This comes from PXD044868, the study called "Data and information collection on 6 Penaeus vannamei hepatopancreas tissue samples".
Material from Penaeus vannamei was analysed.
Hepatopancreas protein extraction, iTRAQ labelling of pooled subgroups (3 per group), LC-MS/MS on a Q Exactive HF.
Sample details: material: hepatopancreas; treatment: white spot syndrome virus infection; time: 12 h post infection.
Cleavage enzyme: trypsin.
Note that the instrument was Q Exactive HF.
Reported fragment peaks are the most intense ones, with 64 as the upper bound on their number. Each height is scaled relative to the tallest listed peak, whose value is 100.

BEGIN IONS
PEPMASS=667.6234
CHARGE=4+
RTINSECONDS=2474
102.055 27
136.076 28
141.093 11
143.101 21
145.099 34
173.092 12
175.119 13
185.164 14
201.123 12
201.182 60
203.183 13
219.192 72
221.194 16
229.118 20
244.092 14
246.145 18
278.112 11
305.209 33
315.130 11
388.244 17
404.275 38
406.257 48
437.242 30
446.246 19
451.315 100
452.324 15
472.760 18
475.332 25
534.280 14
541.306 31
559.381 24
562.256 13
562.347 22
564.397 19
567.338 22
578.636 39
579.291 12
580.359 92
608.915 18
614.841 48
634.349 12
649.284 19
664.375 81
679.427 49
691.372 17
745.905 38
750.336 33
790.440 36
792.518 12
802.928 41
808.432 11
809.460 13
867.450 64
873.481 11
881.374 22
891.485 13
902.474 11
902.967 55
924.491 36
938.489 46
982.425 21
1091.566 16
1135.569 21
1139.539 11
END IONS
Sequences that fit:
1) [iTRAQ8plex]-NDK[iTRAQ8plex]DFVYNEAALVEK[iTRAQ8plex] 0.99
Chemical formula: C99[13C]21H191N28[15N]3O36
Precursor mass error: -1.4 ppm
Intensity explained: 48%
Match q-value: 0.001
Organism: Penaeus vannamei
Precursor neutral mass: 2666.464 Da
Peak identities:
- 451.315: y1
- 580.359: y2
- 679.427: y3
- 534.280: b2
- 541.306: b4^2+
- 614.841: b5^2+
- 664.375: b6^2+
- 745.905: b7^2+
- 802.928: b8^2+
- 867.450: b9^2+
- 902.967: b10^2+
- 938.489: b11^2+
- 562.347: y2-18
- 388.244: y4-17^2+
- 201.123: internal VE-28
- 229.118: internal VE
- 244.092: internal NE
- 278.112: internal YN
- 315.130: internal NEA
- 102.055: immonium E
- 136.076: immonium Y
- 305.209: whole tag